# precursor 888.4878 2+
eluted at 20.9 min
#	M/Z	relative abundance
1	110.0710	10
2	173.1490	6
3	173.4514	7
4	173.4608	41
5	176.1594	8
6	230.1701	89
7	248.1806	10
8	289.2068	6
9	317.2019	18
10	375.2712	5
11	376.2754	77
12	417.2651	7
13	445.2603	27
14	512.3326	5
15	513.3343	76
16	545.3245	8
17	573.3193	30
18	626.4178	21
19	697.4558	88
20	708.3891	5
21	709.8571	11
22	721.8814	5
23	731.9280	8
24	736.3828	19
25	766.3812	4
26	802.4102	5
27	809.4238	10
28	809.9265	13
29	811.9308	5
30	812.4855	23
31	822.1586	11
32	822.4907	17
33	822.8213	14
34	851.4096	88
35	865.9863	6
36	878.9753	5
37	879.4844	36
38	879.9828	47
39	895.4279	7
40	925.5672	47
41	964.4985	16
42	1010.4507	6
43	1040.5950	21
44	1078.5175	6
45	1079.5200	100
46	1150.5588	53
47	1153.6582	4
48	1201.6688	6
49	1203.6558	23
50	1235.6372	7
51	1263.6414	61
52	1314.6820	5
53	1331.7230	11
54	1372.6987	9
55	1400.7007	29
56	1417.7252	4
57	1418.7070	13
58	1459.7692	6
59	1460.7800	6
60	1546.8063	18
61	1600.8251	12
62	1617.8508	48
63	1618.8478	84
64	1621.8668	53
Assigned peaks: 110.0710 is H immonium, 230.1701 is tag ion, 289.2068 is a1, 317.2019 is b1, 376.2754 is y1, 417.2651 is a2, 445.2603 is b2, 513.3343 is y2, 545.3245 is a3, 573.3193 is b3, 626.4178 is y3, 697.4558 is y4, 708.3891 is a4, 721.8814 is y10-NH3^2, 736.3828 is b4, 812.4855 is y5, 851.4096 is b5, 879.4844 is prec-H2O^2, 879.9828 is prec-NH3^2, 925.5672 is y6, 964.4985 is b6, 1040.5950 is y7, 1079.5200 is b7, 1150.5588 is b8, 1203.6558 is y8, 1263.6414 is b9, 1314.6820 is y9-NH3, 1331.7230 is y9, 1372.6987 is a10, 1400.7007 is b10, 1459.7692 is y10, 1460.7800 is y10 13C
Peptide matches:
1. (tmt)-SQQYDLN(deam)ALHK(tmt) (confidence 0.99)
Modifications: a TMT 6/10/11-plex tag on the N-terminus, deamidation on N7 and a TMT 6/10/11-plex tag on K11 | Molecular formula: C73[13C]8H128N18[15N]2O24 | Monoisotopic mass: 1774.9619 Da | Mass error: -0.5 ppm | Bond coverage: 10 of 10 | Precursor neutral mass: 1774.961 Da | Order not fixed by the main ion series: none

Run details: Sample: Homo sapiens. The sample: material: sperm from semen; clinical group: normal. enzyme=trypsin. Fragmentation was carried out by HCD, with Orbitrap Fusion as the instrument.